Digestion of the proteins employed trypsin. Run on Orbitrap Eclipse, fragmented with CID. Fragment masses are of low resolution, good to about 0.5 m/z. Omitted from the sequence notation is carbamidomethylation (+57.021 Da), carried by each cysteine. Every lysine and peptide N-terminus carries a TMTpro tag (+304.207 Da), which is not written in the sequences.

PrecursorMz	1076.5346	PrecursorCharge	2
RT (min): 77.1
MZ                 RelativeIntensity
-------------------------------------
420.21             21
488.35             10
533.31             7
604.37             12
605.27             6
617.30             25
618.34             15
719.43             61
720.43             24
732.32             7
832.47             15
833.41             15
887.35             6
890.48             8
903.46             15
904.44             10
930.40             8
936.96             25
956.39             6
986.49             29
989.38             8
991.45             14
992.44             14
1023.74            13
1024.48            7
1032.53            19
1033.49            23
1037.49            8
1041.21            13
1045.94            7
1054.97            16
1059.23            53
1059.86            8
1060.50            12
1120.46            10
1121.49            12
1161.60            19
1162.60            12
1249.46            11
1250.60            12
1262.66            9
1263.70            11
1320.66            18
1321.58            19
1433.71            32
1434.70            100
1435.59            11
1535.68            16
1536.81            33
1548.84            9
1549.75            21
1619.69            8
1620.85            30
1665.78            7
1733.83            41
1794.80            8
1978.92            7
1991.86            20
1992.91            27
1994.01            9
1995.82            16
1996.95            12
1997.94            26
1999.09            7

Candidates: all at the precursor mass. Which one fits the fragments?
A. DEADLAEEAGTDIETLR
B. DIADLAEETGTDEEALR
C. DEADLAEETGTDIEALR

B = DIADLAEETGTDEEALR. Matched b and y ions by option: 4 for A, 22 for B and 3 for C.

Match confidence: firm
Explained peaks: 420.21 (b1+); 488.35 (y4+); 533.31 (b2+); 604.37 (b3+); 617.30 (y5+); 719.43 (b4+); 720.43 (b4+ isotope); 732.32 (y6+); 832.47 (b5+); 833.41 (y7+); 890.48 (y8+); 903.46 (b6+); 904.44 (b6+ isotope); 991.45 (y9+); 1032.53 (b7+); 1120.46 (y10+); 1161.60 (b8+); 1162.60 (b8+ isotope); 1249.46 (y11+); 1262.66 (b9+); 1320.66 (y12+); 1433.71 (y13+); 1535.68 (b12+); 1548.84 (y14+); 1619.69 (y15+)